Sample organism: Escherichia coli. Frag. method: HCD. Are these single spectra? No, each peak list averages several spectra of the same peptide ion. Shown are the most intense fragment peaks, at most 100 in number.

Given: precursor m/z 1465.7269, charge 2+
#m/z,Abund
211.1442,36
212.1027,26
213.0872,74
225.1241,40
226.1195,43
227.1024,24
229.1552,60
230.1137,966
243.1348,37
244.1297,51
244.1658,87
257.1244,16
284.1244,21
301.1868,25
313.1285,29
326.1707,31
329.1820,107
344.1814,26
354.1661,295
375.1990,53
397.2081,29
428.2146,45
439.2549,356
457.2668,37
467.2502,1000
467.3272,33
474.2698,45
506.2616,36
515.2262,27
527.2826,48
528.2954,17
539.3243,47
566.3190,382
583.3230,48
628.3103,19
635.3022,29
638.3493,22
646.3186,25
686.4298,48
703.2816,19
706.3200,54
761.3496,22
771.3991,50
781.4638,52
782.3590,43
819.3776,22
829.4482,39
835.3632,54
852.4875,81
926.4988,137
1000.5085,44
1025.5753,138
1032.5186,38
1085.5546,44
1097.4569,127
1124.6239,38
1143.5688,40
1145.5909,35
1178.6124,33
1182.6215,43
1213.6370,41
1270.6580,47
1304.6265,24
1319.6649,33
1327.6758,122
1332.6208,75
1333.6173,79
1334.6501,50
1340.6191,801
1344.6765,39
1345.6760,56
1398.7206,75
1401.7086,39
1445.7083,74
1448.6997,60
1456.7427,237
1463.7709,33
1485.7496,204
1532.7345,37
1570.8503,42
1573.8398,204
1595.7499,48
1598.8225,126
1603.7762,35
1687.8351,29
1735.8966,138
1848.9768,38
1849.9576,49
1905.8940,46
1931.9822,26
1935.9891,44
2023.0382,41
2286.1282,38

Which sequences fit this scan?
EFQQLDFSSLHLSAGGGMPVQQVVAER
Assignment confidence: firm, 99%

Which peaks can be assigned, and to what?
375.1990: y3
474.2698: y4
829.4482: y7
1025.5753: y9
1213.6370: y11
1270.6580: y12
1327.6758: y13
1398.7206: y14
1485.7496: y15
1598.8225: y16
1735.8966: y17
1848.9768: y18
1935.9891: y19
2023.0382: y20
1085.5546: y21++
646.3186: b5
761.3496: b6
1332.6208: b11
1445.7083: b12
1532.7345: b13
1603.7762: b14
1905.8940: b18
515.2262: b4-H2O
628.3103: b5-H2O
1304.6265: a11
1456.7427: prec-H2O++
329.1820: LSAG internal
1333.6173: b11 iso1
1849.9576: y18 iso1